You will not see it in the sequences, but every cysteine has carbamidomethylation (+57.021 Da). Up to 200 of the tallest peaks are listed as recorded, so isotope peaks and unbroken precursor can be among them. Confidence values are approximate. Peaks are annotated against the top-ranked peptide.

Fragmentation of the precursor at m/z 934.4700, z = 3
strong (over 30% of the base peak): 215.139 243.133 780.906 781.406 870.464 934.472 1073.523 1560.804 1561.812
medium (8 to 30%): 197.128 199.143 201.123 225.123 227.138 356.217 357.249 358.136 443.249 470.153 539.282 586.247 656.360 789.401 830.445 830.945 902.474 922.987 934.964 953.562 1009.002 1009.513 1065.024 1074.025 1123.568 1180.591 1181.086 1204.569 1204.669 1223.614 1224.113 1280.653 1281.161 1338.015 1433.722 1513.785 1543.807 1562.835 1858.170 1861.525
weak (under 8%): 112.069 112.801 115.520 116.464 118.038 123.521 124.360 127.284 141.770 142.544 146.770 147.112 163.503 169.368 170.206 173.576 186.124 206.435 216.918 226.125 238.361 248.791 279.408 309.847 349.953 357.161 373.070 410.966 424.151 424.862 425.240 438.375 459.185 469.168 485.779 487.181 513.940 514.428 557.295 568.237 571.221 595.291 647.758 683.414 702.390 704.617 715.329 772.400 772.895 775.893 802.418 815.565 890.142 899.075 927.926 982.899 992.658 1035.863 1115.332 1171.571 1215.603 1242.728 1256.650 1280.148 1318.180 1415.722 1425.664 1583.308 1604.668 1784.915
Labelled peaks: 147.11 y1+ +K; 357.25 y3+ +PL; 683.41 y6+ +PTQ; 953.56 y8+ +NR; 1204.67 y10+ +HN; 1560.80 y13+ +PMQ; 780.91 y13++; 830.45 y14++ +V; 922.99 y16++ +NA; 1009.00 y18++ +GD; 1073.52 y19++ +E; 1223.61 y22++ +SNV; 1280.15 y23++ +L; 243.13 b2+ +(+42.01)-SL; 356.22 b3+ +L; 443.25 b4+ +S; 557.30 b5+ +N; 656.36 b6+ +V; 772.40 y13-NH3++; 1065.02 y19-NH3++; 1171.57 y21-NH3++; 225.12 b2-H2O+; 425.24 b4-H2O+; 539.28 b5-H2O+; 215.14 a2+; 934.47 precursor+++; 197.13 internal VP; 201.12 internal LS; 357.16 internal PMQ; 358.14 internal GDNA; 226.13 b2-H2O+ isotope; 781.41 y13++ isotope; 830.95 y14++ isotope; 1074.03 y19++ isotope; 1224.11 y22++ isotope; 1280.65 y23++ isotope; 1281.16 y23++ 2nd isotope; 1561.81 y13+ isotope
Candidate: (+42.01)-SLLSNVEGDNAVPMQHNNRPTQPLK, probability 99%
Mods: acetylation on the N-terminus | Calculated mass: 2800.3926 Da | Intensity explained: 60% | Cleavages seen: 14 of 24 | Protein match: Carbonic anhydrase 1 (CA1, P00915) | Protein positions: 229-253 | Neutral mass: 2800.388 Da | Order taken from the database: S1-L2, G8-D9, N10-A11, P13-Q15, H16-N17, N18-R19, P20-Q22, P23-L24

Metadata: The sample derives from Homo sapiens. The sample: clinical group: histologically normal; time: adult; material: rectum; extract: SDS-PAGE gel protein fractionation; method: gel fractionation, LTQ Orbitrap Elite; fraction: 20. The peptides result from digestion with trypsin. Fragmentation was done with HCD.